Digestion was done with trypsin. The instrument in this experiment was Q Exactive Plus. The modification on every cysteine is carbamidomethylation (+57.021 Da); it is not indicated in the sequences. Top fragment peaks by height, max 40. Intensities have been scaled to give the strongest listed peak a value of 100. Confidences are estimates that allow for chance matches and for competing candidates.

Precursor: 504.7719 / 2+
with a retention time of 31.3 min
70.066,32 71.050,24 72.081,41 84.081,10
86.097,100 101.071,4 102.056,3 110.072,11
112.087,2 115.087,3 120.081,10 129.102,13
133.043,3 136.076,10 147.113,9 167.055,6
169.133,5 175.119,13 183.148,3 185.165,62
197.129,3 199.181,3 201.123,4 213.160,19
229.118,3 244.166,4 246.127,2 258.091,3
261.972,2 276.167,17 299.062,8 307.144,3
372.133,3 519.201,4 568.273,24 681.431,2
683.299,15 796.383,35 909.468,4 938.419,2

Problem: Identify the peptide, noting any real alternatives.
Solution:
- VILDYETR 99%

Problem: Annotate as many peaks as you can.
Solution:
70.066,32[?] 71.050,24[?] 72.081,41[V immonium] 84.081,10[?]
86.097,100[L/I immonium] 101.071,4[?] 102.056,3[E immonium] 110.072,11[?]
112.087,2[R-NH3 immonium] 115.087,3[?] 120.081,10[?] 129.102,13[?]
133.043,3[?] 136.076,10[Y immonium] 147.113,9[?] 167.055,6[?]
169.133,5[?] 175.119,13[y1] 183.148,3[?] 185.165,62[a2]
197.129,3[?] 199.181,3[?] 201.123,4[internal LD-CO] 213.160,19[b2]
229.118,3[internal LD] 244.166,4[?] 246.127,2[?] 258.091,3[?]
261.972,2[?] 276.167,17[y2] 299.062,8[?] 307.144,3[?]
372.133,3[?] 519.201,4[?] 568.273,24[y4] 681.431,2[?]
683.299,15[y5] 796.383,35[y6] 909.468,4[y7] 938.419,2[?]

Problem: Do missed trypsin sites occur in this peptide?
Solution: Missed cleavages: none.

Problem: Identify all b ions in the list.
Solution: b2.

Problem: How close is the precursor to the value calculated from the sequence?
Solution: m/z (calc) = 504.7717; error = +0.5 ppm.

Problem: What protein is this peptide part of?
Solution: Purine nucleoside phosphorylase (PNP, A0A8C0MLT7), residues 246 to 253.